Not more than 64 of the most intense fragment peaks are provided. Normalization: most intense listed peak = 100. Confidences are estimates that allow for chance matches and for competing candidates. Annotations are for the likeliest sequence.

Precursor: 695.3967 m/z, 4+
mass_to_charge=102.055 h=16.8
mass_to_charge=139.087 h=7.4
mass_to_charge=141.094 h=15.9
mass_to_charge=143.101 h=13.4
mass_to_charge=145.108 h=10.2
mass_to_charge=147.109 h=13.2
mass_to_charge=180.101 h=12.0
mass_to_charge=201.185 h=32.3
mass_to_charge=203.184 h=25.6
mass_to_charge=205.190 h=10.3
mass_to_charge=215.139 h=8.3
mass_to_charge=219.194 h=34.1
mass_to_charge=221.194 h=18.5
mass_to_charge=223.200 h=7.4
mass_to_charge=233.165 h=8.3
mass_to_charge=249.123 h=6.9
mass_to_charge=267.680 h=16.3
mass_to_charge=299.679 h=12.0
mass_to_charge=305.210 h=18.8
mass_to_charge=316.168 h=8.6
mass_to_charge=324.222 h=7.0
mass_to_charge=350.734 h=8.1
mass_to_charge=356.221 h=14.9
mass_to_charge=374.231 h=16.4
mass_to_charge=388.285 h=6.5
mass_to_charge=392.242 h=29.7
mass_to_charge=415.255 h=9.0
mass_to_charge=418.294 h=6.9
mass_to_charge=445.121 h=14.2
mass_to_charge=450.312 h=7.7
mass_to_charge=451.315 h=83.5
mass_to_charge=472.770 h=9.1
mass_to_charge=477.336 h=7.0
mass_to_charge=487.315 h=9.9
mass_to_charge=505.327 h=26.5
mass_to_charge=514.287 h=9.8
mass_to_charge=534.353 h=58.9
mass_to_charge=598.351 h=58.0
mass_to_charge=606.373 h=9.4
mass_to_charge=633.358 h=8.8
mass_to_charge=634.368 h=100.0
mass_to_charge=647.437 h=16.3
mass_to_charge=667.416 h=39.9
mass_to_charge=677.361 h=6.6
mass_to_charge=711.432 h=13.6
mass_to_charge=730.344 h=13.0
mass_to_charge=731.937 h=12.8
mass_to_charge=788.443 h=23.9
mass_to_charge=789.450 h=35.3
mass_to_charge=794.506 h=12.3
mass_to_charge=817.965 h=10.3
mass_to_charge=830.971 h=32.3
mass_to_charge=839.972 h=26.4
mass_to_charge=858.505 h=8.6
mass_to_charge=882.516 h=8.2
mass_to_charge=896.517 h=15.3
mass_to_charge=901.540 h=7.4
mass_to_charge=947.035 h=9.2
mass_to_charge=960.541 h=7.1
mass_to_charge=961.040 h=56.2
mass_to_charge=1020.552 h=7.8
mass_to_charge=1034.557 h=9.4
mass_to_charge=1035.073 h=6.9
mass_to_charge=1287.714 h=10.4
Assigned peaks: 451.315: y1, 598.351: y2, 299.679: y2^2, 711.432: y3, 356.221: y3^2, 858.505: y4, 392.242: b1, 505.327: b2, 634.368: b3, 788.443: b5, 667.416: b7^2, 731.937: b8^2, 789.450: b9^2, 839.972: b10^2, 896.517: b11^2, 961.040: b12^2, 534.353: y2-CH4SO, 267.680: y2-CH4SO^2, 647.437: y3-CH4SO, 324.222: y3-CH4SO^2, 794.506: y4-CH4SO, 487.315: b2-H2O, 830.971: b10-H2O^2, 477.336: a2, 606.373: a3, 215.139: internal-TL, 102.055: immonium E, 305.210: cleaved tag
Candidate sequences: {"(itraq8)-SIEPGLK(itraq8)EDTLEFLM(ox)K(itraq8)": 0.99}
PTMs: an iTRAQ 8-plex tag on the N-terminus, an iTRAQ 8-plex tag on K7, oxidation on M15 and an iTRAQ 8-plex tag on K16 | Chemical formula: C104[13C]21H208N27[15N]3O37S | Mass error: -2.7 ppm | Cleavages seen: 13 of 15 | Observed mass: 2777.558 Da | Order not shown by the fragments: P4-G5, L6-K7

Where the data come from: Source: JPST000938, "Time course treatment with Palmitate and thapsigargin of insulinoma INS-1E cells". Taxonomy: Rattus rattus. The proteins underwent trypsin digestion. The spectra come from LTQ Orbitrap Velos, and fragmentation was by HCD.